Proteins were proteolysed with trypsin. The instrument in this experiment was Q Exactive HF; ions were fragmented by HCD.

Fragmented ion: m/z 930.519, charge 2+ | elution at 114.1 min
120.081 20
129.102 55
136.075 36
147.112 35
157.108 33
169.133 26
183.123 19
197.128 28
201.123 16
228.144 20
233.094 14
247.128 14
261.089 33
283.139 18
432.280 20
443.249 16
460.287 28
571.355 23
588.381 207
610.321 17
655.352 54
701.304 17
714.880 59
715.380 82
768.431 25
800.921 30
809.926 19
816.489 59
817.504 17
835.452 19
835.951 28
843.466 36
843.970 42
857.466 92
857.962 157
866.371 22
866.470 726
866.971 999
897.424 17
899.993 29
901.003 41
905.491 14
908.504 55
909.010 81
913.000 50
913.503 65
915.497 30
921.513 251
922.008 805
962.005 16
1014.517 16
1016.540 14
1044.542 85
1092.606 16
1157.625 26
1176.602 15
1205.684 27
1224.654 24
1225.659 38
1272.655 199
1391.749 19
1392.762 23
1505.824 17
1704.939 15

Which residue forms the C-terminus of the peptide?
Lysine (K)

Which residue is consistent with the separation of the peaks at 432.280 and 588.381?
For a gap of 156.101, the match is arginine (R), with residue mass 156.101.

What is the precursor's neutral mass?
Evaluating 2 × (m/z − 1.00728) gives 1859.023 Da.

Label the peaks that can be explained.
parent-NH3 2+ 922.01; parent-H2O 2+ 921.51; y5 588.38; b11 1272.66; b15 2+ isotope 857.96; b15 2+ 857.47; b9 1044.54; b12 2+ isotope 715.38; b12 2+ 714.88; y7 816.49; y1-H2O 129.10; b6 655.35; y15-H2O 2+ isotope 843.97; y15-H2O 2+ 843.47; y1 147.11; b14 2+ 800.92; b8 915.50; y10 1205.68; b10 1157.63; b7 768.43; y5-NH3 571.36; y12 isotope 1392.76; y4 432.28; imm F 120.08; b2 228.14; y12 1391.75; y9 1092.61

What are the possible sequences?
RAQLGEIFELDRATLK
Probability correct: 0.99

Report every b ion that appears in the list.
b2, b6, b7, b8, b9, b10, b11, b12, b14 and b15.